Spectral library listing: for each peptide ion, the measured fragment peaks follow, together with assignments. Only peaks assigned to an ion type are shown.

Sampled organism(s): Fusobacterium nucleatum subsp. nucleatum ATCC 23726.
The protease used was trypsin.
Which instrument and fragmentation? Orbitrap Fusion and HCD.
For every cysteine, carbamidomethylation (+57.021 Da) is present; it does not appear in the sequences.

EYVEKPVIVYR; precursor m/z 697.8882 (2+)
136.075 25 Y immonium
169.133 2 int PV-CO
175.119 7 y1
197.128 4 int PV
201.123 3 int VE-CO
229.118 4 int VE
240.134 24 int EK-H2O
258.145 4 int EK
265.118 35 a2
275.103 6 b2-H2O
293.114 28 b2
310.213 5 int PVI
321.155 3 y2-NH3
338.181 4 y2
373.732 2 y6^2+
374.173 7 b3-H2O
392.183 7 b3
409.281 3 int PVIV
420.229 2 y3-NH3
437.248 4 y3
437.781 5 y7^2+
521.223 2 b4
550.330 4 y4
551.837 3 y9^2+
649.398 5 y5
688.889 3 prec-H2O^2+
689.375 4 prec-NH3^2+
729.426 3 y6-NH3
746.458 100 y6
874.549 20 y7
985.594 2 y8-H2O
1003.592 27 y8
1102.656 12 y9
Match probability: 99%

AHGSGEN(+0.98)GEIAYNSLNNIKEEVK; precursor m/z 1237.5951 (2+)
181.108 20 a2
209.103 100 b2
266.125 37 b3
353.157 18 b4
357.212 12 y3-H2O
486.252 26 y4-H2O
504.262 22 y4
511.231 14 a6
539.219 33 b6
632.367 30 y5
654.250 48 b7
745.441 14 y6
840.317 26 b9
859.479 12 y7
953.398 18 b10
1287.698 13 y11
1450.779 13 y12
1521.763 16 y13
1634.882 12 y14
Match probability: 98%